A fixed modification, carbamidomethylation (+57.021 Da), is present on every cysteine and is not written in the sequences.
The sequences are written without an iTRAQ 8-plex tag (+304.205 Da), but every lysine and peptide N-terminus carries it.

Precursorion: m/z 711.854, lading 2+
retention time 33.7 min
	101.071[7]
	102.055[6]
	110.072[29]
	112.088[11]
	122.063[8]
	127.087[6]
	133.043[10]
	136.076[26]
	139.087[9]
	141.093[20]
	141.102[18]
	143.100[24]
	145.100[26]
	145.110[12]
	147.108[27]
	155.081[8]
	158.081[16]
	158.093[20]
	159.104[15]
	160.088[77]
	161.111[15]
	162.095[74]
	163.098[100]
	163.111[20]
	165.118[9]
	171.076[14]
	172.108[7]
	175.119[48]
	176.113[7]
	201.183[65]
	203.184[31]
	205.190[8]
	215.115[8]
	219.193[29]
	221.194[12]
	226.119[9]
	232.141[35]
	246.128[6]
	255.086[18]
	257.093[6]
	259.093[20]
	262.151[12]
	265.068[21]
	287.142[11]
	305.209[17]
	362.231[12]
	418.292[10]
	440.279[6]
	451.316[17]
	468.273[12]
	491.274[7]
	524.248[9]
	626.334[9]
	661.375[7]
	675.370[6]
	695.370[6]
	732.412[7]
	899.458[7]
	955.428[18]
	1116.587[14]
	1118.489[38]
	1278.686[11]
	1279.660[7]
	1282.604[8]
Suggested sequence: YGTCIYQ(+0.98)GR, 0.98
PTMs: deamidation on Q7 | Molecular formula: C55[13C]7H95N16[15N]O19S | Monoisotopic mass: 1421.6916 Da | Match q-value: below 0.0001 | Observed mass: 1421.693 Da
Marked peaks: 175.119 = y1, 232.141 = y2, 524.248 = y4, 955.428 = y8, 468.273 = b1, 626.334 = b3, 899.458 = b5, 158.093 = y1-NH3, 215.115 = y2-NH3, 440.279 = a1, 112.088 = R-NH3 immonium, 133.043 = C(cam) immonium, 136.076 = Y immonium, 305.209 = intact tag

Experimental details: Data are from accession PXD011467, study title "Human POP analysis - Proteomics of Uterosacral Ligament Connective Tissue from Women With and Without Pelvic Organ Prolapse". Sample from Homo sapiens. Cleavage enzyme: trypsin. The instrument used was Q Exactive.